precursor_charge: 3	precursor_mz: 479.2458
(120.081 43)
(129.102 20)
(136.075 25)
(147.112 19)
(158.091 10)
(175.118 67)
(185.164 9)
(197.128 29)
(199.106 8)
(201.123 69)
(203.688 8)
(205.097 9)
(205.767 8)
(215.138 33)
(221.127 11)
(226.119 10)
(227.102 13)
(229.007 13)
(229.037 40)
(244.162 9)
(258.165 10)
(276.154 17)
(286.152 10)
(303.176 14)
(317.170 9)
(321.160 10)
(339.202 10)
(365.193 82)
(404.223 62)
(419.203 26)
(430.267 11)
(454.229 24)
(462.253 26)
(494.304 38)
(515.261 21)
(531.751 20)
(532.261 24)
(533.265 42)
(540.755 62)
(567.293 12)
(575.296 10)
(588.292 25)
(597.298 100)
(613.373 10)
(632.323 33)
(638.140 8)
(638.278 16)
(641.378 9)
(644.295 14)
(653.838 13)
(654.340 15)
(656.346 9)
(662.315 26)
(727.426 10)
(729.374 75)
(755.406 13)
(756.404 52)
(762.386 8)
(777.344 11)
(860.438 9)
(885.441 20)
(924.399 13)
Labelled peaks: [(175.118, "y1"), (303.176, "y2"), (404.223, "y3"), (533.265, "y4"), (924.399, "y7"), (540.755, "y8^2"), (597.298, "y9^2"), (653.838, "y10^2"), (158.091, "y1-NH3"), (286.152, "y2-NH3"), (644.295, "y5-H2O"), (531.751, "y8-H2O^2"), (588.292, "y9-H2O^2"), (494.304, "b4-H2O"), (641.378, "b5-H2O"), (756.404, "b6-H2O"), (885.441, "b7-H2O"), (215.138, "a2"), (419.203, "int. RFD"), (120.081, "imm(F)"), (654.340, "y10^2 M+1")]
Peptide matches: {"ELIRFDEETQR": "probable, 90%"}
Source protein: LIM domain kinase 1 (LIMK1, P53667)
Organism: Homo sapiens
Precursor neutral mass: 1434.716 Da
Residues the ladder does not order: F5-E7

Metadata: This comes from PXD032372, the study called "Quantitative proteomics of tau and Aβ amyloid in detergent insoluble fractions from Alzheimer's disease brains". The biological material was derived from Homo sapiens. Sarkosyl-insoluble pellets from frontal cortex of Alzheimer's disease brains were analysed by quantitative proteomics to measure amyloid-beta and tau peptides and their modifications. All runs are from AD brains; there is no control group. Experimental condition: material: frontal cortex; clinical group: Alzheimer's disease. Digestion: trypsin. Instrument: Orbitrap Eclipse (fragmentation by HCD).